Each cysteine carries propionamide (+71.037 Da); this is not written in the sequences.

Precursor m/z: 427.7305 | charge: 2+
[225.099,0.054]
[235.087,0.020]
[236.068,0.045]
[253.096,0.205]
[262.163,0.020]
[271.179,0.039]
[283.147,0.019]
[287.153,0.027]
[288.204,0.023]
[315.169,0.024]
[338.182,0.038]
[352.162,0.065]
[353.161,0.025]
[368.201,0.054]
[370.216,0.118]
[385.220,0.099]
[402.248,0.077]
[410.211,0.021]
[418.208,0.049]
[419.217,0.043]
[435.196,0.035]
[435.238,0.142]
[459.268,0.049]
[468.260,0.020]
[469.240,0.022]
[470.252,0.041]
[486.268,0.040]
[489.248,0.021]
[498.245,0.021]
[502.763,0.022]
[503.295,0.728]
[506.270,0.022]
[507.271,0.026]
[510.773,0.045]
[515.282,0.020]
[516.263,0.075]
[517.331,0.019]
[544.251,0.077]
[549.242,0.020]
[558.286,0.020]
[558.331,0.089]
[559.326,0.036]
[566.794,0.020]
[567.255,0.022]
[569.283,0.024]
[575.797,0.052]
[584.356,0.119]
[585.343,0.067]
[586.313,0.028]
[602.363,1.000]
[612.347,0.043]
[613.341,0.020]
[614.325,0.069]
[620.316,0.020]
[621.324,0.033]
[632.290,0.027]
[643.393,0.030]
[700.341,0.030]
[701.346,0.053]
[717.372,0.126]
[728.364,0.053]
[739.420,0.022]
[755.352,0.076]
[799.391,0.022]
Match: DHVTNLR [high, 99%]
Elemental formula: C35H59N13O12
Calculated mass: 853.4406 Da
Bond coverage: 5 of 6
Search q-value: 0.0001
Protein match: Ferritin heavy chain (FTH1, P02794)
Measured neutral mass: 853.446 Da
Order not fixed by the main ion series: L6-R7
Annotation:
mz,ion
602.363,y5
503.295,y4
253.096,b2
584.356,y5-H2O
370.216,y6(2+)
385.220,y3-NH3
402.248,y3
585.343,y5-NH3
352.162,b3
225.099,a2
419.217,precursor-NH3(2+)
486.268,y4-NH3
271.179,y2-NH3
338.182,int HVT
435.196,b4-H2O
315.169,int VTN
288.204,y2
739.420,y6
567.255,b5
235.087,b2-H2O
549.242,b5-H2O

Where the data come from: Taxonomy: Homo sapiens. The sample: material: cerebral cortex; clinical group: Alzheimer disease; extract: sarkosyl-insoluble fraction. enzyme=trypsin. Instrument of acquisition: timsTOF Pro.